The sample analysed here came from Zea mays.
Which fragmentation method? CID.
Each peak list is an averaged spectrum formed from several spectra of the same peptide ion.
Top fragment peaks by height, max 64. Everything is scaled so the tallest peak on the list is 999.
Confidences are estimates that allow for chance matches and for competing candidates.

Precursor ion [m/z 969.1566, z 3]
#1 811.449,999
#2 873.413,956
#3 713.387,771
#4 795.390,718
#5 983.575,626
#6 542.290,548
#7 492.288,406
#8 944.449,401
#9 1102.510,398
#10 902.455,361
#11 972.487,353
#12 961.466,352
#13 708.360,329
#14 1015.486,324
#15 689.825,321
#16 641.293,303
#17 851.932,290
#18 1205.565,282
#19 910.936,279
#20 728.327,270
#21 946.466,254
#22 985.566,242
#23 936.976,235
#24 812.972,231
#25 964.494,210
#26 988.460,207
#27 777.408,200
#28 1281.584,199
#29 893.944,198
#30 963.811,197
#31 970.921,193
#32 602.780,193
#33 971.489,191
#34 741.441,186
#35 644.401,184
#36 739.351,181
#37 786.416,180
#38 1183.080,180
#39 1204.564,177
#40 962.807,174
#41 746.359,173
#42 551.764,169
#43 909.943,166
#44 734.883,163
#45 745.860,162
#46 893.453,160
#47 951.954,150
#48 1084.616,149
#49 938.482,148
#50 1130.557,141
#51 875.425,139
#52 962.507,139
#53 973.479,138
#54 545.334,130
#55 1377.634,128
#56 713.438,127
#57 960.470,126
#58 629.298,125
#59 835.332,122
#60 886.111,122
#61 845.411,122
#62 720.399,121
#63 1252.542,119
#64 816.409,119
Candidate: FSPPLPEGYFGNAIVLTSAAC[+57.0215]PAGELAR
Probability correct: 0.90
Elemental formula: C132H201N33O39S
Monoisotopic mass: 2904.4480 Da
Explained intensity: 26%
Order not shown by the fragments: F1-L5, P6-Y9, F10-A13, V15-T17, P22-R28
Ion assignments:
| m/z | ion |
|---|---|
| 542.290 | b(5) |
| 551.764 | y(11)²⁺ |
| 708.360 | y(14)²⁺ |
| 713.387 | y(7) |
| 873.413 | y(8) |
| 944.449 | y(9) |
| 960.470 | a(9) |
| 988.460 | b(9) |
| 1015.486 | y(10) |
| 1102.510 | y(11) |
| 1377.634 | b(13) |